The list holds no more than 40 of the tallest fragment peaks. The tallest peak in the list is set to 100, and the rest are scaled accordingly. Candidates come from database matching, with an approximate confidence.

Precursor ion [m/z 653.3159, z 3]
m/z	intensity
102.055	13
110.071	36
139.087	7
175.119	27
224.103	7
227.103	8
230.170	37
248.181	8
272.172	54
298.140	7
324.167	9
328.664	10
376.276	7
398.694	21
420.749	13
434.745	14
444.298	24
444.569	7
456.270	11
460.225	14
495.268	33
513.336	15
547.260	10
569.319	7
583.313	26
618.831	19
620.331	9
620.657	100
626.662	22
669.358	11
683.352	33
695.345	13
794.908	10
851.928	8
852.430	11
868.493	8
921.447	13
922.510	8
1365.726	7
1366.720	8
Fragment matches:
175.119 y1 +R
272.172 y2 +P
434.745 b5 2+
583.313 b8 2+ +APE
618.831 b9 2+ +A
683.352 b10 2+ +E
495.268 y5-H3PO4
695.345 y7-H3PO4
921.447 y9-H3PO4
794.908 b13-H3PO4 2+
620.657 p-H3PO4 3+
227.103 internal PE
298.140 internal EAP
102.055 Imm-E
230.170 intact tag
Suggested sequence: (+229.16)-QRPQEAPEAEPGS(+79.97)PR
Assignment confidence: 99%
Mass error: +0.1 ppm; Matched intensity: 58%; Cleavages seen: 6 of 14; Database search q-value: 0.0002; Protein's organism: Rattus norvegicus; Observed mass: 1956.926 Da; Order not fixed by the main ion series: Q1-E5, A6-E8, P11-S13

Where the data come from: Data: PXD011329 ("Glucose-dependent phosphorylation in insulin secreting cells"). The specimen is from Rattus norvegicus. The digest was prepared with trypsin. The experiment used LTQ Orbitrap Elite as its mass spectrometer.